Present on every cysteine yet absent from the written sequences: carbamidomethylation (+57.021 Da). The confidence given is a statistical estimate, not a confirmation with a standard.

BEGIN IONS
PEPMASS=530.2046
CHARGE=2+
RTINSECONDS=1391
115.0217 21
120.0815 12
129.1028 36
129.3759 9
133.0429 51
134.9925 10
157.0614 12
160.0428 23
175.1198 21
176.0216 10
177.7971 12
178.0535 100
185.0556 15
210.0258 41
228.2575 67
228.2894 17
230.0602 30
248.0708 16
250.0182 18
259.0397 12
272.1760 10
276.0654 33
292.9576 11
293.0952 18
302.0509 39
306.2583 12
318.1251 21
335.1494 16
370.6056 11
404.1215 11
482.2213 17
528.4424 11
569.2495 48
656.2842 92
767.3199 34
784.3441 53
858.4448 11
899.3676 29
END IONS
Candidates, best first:
  CDQSSFCR | almost certain, 99%
Precursor error: +3.5 ppm; Matched intensity: 45%; Cleavages seen: 7 of 7; Precursor neutral mass: 1058.395 Da
Annotation: 175.1198 is y1, 335.1494 is y2, 482.2213 is y3, 569.2495 is y4, 656.2842 is y5, 784.3441 is y6, 899.3676 is y7, 276.0654 is b2, 404.1215 is b3, 318.1251 is y2-NH3, 767.3199 is y6-NH3, 133.0429 is a1, 248.0708 is a2, 120.0815 is Imm-F

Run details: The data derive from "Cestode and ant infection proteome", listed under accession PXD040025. The biological material was derived from Temnothorax nylanderi. Digest: trypsin. Instrument: Q Exactive HF; fragmentation: HCD.